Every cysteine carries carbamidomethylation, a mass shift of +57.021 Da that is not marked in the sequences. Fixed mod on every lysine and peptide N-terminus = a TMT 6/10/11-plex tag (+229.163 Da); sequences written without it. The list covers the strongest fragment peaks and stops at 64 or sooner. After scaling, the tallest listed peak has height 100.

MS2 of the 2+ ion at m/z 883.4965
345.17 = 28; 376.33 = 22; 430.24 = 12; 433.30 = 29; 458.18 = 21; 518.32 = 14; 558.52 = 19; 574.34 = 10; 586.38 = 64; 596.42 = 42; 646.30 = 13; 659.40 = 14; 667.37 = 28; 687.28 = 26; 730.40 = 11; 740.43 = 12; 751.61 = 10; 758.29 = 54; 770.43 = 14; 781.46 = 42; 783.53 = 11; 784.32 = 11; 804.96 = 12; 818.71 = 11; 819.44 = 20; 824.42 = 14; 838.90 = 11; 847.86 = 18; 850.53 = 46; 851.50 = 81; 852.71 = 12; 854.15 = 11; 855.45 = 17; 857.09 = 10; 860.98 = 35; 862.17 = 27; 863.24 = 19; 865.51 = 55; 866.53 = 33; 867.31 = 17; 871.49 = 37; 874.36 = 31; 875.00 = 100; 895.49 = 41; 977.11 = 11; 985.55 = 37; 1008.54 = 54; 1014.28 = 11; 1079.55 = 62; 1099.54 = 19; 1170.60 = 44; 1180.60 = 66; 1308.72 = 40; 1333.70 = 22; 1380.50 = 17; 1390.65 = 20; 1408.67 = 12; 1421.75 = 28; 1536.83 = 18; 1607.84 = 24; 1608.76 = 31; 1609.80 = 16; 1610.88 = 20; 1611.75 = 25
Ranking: {"DIQTALNNAYGK": "99%"}
Theoretical neutral mass: 1764.9776 Da; Intensity explained: 52%; Bond coverage: 11 of 11; Observed mass: 1764.978 Da
Explained peaks:
376.33 → y1
433.30 → y2
596.42 → y3
667.37 → y4
781.46 → y5
895.49 → y6
1008.54 → y7
1079.55 → y8
1180.60 → y9
1308.72 → y10
1421.75 → y11
345.17 → b1
458.18 → b2
586.38 → b3
687.28 → b4
758.29 → b5
871.49 → b6
985.55 → b7
1099.54 → b8
1170.60 → b9
1333.70 → b10
1390.65 → b11
740.43 → b5-H2O
430.24 → a2
659.40 → a4
730.40 → a5
874.36 → p-H2O++

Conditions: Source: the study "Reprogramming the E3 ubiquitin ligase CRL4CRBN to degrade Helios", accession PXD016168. The analysed material came from Homo sapiens. The sample: run type: fraction series; strain: Jurkat; material: cells; health: T-cell acute lymphoblastic leukemia cell line; time: 4 hours; tmt channels: vehicle (DMSO) x3, ALV1 1 µM, ALV2 1 µM; fraction: 2. Digestion protease: trypsin. Instrument used: Orbitrap Fusion Lumos. Fragmentation used: CID. MS2 resolution: low (0.5 m/z tolerance).